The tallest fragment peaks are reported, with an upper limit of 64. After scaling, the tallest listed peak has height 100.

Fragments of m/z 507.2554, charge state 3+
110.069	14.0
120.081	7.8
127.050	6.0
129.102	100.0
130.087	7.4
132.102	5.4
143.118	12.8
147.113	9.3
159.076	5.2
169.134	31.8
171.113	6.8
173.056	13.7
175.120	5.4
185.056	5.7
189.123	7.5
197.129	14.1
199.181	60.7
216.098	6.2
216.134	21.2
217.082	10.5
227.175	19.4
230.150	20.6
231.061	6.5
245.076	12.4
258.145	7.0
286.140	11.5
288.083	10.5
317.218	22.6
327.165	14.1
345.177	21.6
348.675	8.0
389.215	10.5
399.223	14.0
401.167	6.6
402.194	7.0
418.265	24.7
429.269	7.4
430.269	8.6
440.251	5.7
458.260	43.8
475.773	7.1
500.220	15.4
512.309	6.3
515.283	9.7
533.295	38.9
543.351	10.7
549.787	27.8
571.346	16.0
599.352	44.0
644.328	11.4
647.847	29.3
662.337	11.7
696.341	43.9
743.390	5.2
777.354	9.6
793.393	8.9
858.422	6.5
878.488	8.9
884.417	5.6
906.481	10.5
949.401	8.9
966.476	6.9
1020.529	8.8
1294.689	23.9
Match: SKEILGDDEDTKGI (almost certain, 99%)
Formula: C63H106N16O27; Intensity explained: 36%; From protein: Uncharacterized protein (SMACR_02627, A0A8S9A701); Location: 109-122
Peak assignments:
132.102  y1
171.113  y2-H2O
189.123  y2
216.134  b2
258.145  y5-H2O²⁺
286.140  internal-LGD
288.083  internal-GDD
317.218  y3
327.165  b3-H2O
345.177  b3
399.223  internal-ILGD
401.167  internal-LGDD
418.265  y4
430.269  a4
440.251  b4-H2O
458.260  b4
515.283  y5-H2O
533.295  y5
543.351  a5
571.346  b5
644.328  y6-H2O
662.337  y6
743.390  b7
777.354  y7
858.422  b8
949.401  y9

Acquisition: The specimen is from Sordaria macrospora. Digestion protease: trypsin.